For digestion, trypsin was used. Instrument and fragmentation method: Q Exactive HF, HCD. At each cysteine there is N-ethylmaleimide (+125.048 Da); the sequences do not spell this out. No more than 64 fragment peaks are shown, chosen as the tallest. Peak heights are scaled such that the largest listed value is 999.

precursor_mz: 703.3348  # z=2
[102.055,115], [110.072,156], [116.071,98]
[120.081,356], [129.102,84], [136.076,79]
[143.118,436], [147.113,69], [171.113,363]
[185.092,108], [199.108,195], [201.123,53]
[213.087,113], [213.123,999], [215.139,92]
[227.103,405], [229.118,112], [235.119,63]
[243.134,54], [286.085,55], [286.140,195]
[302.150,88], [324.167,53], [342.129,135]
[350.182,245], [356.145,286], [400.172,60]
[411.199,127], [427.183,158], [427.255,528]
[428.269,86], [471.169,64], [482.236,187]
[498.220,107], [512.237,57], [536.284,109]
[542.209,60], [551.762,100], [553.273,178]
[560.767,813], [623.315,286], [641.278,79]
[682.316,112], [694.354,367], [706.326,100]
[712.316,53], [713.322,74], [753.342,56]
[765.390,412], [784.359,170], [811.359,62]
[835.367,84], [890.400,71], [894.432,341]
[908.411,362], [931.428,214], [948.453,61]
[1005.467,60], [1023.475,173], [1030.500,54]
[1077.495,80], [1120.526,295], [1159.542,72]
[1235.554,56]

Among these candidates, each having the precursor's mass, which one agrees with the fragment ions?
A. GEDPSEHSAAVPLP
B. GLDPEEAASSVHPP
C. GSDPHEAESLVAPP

B, that is, GLDPEEAASSVHPP. The matched b and y ions number 1 for A, 17 for B and 2 for C.

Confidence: firm
Peak assignments: Imm-E = 102.055; Imm-H = 110.072; y1 = 116.071; a2 = 143.118; b2 = 171.113; internal DP-CO = 185.092; internal PE-CO = 199.108; internal LD-CO = 201.123; internal DP = 213.087; y2 = 213.123; internal PE = 227.103; internal LD = 229.118; internal HP = 235.119; b3 = 286.140; internal SVH = 324.167; internal DPE = 342.129; y3 = 350.182; internal PEE = 356.145; internal SSVH = 411.199; internal PEEA = 427.183; internal DPEE = 471.169; internal PEEAA = 498.220; b5 = 512.237; y5 = 536.284; y11-H2O^2 = 551.762; y11^2 = 560.767; y6 = 623.315; b6 = 641.278; y7 = 694.354; b7 = 712.316; y8 = 765.390; y9 = 894.432; y10-H2O = 1005.467; y10 = 1023.475; y11 = 1120.526; y12 = 1235.554